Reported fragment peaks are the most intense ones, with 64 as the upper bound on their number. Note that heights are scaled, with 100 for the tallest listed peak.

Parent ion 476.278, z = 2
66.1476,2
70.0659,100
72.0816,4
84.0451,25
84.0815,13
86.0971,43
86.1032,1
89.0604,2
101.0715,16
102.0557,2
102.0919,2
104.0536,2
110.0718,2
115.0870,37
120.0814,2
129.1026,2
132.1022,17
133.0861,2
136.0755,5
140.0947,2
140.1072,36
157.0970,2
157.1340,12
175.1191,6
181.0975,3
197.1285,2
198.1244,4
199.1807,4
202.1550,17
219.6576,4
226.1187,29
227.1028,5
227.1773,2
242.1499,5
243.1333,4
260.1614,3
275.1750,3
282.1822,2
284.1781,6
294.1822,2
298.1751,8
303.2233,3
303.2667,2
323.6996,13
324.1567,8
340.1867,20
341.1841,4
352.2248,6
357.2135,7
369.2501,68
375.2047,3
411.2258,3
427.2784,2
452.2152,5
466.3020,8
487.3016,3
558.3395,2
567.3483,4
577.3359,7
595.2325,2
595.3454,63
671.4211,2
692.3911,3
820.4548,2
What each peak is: y1+ +L = 132.1022; y2+ +Q = 260.1614; y3+ +P = 357.2135; b2+ +K[+56.0262]K[+56.0262] = 369.2501; b3+ +P = 466.3020; b4+ +E = 595.3454; b4++ = 298.1751; b5+ +P = 692.3911; b6+ +Q = 820.4548; y2-H2O+ = 242.1499; y2-NH3+ = 243.1333; y3-NH3+ = 340.1867; b2-NH3+ = 352.2248; b4-H2O+ = 577.3359; a1+ = 157.1340; a4+ = 567.3483; int(PQ-CO) = 198.1244; int(PQ) = 226.1187; int(PE) = 227.1028; int(K[+56.0262]P) = 282.1822; int(PEP) = 324.1567; int(K[+56.0262]PE) = 411.2258; int(PEPQ) = 452.2152; imm. P = 70.0659; imm. E-H2O = 84.0451; imm. L/I = 86.0971; imm. Q = 101.0715; imm. E = 102.0557
Sequence: K[+56.0262]K[+56.0262]PEPQL
Confidence: likely
Other possibilities: [+56.0262]-KK[+56.0262]PEPQL - long shot
Measured neutral mass: 950.541 Da

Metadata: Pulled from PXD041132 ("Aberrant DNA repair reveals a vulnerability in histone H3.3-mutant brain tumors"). The sample was sourced from Homo sapiens. The study asks how pediatric glioma histone H3.3 mutations (K27M, G34R, G34V) affect histone modifications alongside aberrant DNA repair. U2OS cells expressing SNAP-tagged wild-type or mutant H3.3 were extracted, and histone bands were profiled for post-translational modifications by label-free LC-MS/MS, with solvent blanks included. Recorded for this sample: strain: U2OS; material: cells (histone gel bands from total extract). Protease for the digest: trypsin. Instrument = Q Exactive HF; fragmentation = HCD.